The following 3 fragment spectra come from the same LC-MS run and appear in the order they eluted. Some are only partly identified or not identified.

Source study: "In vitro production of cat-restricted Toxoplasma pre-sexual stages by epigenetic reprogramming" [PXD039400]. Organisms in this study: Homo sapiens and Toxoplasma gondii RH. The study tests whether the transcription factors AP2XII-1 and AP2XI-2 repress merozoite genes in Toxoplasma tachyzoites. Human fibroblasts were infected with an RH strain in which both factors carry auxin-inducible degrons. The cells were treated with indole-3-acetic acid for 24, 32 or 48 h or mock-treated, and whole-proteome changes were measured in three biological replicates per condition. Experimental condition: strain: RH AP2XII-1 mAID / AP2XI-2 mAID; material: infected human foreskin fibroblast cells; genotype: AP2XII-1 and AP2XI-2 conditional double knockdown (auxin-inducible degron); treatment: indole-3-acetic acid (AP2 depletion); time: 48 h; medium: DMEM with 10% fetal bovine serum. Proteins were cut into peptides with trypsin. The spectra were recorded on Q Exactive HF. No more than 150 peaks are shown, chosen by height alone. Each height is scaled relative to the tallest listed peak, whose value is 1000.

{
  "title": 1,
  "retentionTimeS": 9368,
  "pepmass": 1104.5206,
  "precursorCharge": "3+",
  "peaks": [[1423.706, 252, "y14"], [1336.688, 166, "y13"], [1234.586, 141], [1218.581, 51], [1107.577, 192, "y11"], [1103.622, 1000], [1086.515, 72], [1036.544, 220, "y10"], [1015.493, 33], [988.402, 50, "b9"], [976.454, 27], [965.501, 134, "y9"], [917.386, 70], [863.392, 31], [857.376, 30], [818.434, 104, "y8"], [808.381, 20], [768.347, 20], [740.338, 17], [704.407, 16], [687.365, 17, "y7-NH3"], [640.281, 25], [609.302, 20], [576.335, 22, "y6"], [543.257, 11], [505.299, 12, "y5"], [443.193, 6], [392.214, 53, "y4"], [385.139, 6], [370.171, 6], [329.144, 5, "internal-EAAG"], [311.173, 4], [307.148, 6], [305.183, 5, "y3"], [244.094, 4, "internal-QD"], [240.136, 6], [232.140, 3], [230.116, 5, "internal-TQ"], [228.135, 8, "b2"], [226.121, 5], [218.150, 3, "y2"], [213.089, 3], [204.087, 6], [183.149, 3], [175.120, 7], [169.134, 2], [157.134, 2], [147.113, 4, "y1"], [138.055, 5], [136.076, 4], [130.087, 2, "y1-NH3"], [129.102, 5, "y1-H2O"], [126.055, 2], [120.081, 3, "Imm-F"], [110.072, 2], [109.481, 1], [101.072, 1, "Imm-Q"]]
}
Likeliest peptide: INMQDDEAAGASGAGAGGEALSTQAAFNQAISSAK via the M+2 peak (confidence 90%)
Cleavages seen: 14 of 34
Neutral mass: 3310.540 Da (M+2 peak)

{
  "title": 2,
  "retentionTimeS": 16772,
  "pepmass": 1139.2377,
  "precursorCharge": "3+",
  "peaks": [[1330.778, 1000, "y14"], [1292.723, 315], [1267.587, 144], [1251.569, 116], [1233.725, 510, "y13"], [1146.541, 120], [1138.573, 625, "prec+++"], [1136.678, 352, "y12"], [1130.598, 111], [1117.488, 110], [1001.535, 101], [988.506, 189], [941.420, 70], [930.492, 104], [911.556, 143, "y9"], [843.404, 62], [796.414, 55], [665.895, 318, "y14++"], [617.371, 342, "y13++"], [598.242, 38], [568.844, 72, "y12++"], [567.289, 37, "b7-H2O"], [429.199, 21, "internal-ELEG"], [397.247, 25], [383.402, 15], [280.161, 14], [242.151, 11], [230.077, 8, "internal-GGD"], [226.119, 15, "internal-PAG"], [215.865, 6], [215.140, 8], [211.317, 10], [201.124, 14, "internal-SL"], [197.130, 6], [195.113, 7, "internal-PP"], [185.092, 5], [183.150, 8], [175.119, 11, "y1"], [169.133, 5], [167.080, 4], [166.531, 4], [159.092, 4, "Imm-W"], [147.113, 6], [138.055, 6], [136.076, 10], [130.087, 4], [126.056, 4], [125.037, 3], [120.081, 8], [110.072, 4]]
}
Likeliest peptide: GQAGSLAPAGGDAEAWELEGDTPPPGAPLSALLAAR via the M+2 peak (confidence 60%); alternatively something else (confidence 40%)
Neutral mass: 3414.691 Da (M+2 peak)

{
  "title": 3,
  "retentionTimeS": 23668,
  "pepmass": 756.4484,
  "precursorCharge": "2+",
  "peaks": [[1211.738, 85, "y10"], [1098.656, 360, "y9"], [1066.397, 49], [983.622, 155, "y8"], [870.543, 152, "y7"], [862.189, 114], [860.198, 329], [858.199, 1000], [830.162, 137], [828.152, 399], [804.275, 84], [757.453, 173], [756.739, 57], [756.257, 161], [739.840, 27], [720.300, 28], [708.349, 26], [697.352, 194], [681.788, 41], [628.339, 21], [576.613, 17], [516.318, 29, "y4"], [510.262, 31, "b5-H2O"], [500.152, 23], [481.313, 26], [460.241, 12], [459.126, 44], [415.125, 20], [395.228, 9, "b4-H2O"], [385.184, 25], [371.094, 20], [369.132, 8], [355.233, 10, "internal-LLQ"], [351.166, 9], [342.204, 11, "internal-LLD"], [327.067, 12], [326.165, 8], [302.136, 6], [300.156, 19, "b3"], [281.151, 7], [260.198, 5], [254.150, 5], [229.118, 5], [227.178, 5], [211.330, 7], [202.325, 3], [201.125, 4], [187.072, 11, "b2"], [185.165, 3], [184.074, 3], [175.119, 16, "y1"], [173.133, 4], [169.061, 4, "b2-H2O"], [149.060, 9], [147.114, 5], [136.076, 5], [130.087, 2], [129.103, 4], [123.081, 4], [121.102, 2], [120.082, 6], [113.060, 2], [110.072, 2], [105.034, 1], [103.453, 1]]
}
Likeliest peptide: EGLLDLLQLLLDR via the M+1 peak (confidence 99%)
Cleavages seen: 7 of 12
Neutral mass: 1510.882 Da (M+1 peak)